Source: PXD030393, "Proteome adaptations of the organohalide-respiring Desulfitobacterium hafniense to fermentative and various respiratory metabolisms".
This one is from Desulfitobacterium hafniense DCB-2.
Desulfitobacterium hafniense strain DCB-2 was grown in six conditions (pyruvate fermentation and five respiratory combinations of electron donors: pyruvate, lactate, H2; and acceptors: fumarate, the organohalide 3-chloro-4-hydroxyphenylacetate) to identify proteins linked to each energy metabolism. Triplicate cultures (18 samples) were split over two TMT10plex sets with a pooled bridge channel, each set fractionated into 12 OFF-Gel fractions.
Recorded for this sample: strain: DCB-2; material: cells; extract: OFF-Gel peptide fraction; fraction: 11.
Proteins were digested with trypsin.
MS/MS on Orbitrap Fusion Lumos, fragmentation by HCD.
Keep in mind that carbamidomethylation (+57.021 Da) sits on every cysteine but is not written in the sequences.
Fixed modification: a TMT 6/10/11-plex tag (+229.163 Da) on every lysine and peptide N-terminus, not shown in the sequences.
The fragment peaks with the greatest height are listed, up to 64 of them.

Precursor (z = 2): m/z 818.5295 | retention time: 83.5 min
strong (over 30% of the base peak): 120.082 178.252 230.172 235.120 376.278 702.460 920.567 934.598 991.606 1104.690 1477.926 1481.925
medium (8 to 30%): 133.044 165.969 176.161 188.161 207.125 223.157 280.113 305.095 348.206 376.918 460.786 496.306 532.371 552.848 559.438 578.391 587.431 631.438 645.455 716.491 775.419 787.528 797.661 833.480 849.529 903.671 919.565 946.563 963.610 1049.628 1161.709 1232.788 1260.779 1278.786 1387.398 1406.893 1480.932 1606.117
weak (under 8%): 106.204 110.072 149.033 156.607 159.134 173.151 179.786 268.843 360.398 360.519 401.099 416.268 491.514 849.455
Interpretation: KDFAALGVK (prob. 0.99)
Theoretical neutral mass: 1635.0328 Da
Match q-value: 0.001
Protein match: Extracellular solute-binding protein family 3 (Dhaf_3796, B8FRQ2)
Protein positions: 269-277
Protein's organism: Desulfitobacterium hafniense
Observed mass: 1635.044 Da
Peak annotations: 376.278 [y(1)+]; 532.371 [y(3)+]; 645.455 [y(4)+]; 716.491 [y(5)+]; 787.528 [y(6)+]; 934.598 [y(7)+]; 1049.628 [y(8)+]; 587.431 [b(1)+]; 702.460 [b(2)+]; 849.529 [b(3)+]; 920.567 [b(4)+]; 460.786 [b(4)++]; 991.606 [b(5)+]; 496.306 [b(5)++]; 1104.690 [b(6)+]; 552.848 [b(6)++]; 1161.709 [b(7)+]; 1260.779 [b(8)+]; 559.438 [a(1)+]; 963.610 [a(5)+]; 1232.788 [a(8)+]; 120.082 [imm. F]; 230.172 [whole tag]